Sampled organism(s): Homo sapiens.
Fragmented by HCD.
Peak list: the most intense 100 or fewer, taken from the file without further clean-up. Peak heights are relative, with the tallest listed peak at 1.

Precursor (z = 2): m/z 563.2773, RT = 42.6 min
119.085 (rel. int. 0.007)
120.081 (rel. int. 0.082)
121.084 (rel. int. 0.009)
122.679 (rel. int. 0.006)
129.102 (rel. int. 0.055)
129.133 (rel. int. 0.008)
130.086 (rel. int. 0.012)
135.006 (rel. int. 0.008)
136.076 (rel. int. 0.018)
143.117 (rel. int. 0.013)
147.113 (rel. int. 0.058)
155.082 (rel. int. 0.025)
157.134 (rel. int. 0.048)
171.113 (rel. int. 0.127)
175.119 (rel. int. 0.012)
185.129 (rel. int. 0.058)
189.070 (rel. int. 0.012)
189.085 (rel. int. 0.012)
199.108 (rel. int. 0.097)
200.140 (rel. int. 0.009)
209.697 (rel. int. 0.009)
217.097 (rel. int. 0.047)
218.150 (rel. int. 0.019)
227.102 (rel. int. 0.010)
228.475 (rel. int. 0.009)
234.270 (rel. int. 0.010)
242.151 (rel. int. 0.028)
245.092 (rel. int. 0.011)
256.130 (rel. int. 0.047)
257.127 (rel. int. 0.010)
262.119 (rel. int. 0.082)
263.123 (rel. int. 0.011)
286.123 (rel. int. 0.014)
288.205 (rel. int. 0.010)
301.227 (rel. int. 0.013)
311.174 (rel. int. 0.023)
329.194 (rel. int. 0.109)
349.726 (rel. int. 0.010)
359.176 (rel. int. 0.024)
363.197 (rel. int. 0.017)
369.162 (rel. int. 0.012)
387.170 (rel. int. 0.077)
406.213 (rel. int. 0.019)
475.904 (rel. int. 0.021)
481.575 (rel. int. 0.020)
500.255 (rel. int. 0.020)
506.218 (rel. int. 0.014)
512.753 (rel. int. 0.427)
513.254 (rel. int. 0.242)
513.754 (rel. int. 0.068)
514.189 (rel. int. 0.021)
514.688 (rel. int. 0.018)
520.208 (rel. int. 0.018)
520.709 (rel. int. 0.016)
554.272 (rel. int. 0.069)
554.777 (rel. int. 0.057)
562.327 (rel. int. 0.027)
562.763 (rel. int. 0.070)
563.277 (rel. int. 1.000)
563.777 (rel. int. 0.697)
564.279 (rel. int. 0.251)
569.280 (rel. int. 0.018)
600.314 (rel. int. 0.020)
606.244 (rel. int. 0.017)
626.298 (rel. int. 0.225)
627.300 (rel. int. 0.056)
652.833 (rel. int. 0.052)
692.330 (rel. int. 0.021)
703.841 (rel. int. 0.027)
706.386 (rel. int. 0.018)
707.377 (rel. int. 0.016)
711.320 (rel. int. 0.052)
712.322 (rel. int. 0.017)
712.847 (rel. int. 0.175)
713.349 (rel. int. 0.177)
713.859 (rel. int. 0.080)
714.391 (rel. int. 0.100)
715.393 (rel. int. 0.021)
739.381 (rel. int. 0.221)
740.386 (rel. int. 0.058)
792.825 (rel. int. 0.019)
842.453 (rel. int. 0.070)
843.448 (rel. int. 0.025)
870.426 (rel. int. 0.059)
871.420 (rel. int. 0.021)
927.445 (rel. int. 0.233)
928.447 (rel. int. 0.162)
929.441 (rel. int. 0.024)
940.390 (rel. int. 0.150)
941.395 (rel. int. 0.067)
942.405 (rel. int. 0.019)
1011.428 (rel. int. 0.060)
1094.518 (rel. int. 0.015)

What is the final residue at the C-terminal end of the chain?
Lysine (K).

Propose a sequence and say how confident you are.
TPGMIGYGMAK (near certain, 99%)

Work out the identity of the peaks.
563.277 -> prec²⁺, 563.777 -> prec²⁺ isotope, 512.753 -> y10²⁺, 564.279 -> prec²⁺ 2nd isotope, 513.254 -> y10²⁺ isotope, 927.445 -> y9, 626.298 -> y6, 739.381 -> y7, 928.447 -> y9 isotope, 171.113 -> a2, 199.108 -> b2, 387.170 -> b4, 554.272 -> prec-H2O²⁺, 513.754 -> y10²⁺ 2nd isotope, 870.426 -> y8, 147.113 -> y1, 740.386 -> y7 isotope, 554.777 -> prec-H2O²⁺ isotope, 627.300 -> y6 isotope, 129.102 -> y1-H2O, 256.130 -> b3, 155.082 -> int. PG, 359.176 -> a4, 500.255 -> b5, 406.213 -> y4, 218.150 -> y2, 136.076 -> immonium Y, 569.280 -> y5, 286.123 -> int. PGM, 369.162 -> b4-H2O, 189.070 -> int. GM, 130.086 -> y1-NH3, 200.140 -> y2-H2O

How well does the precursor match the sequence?
The m/z calculates to 563.2752, so the error is +3.7 ppm.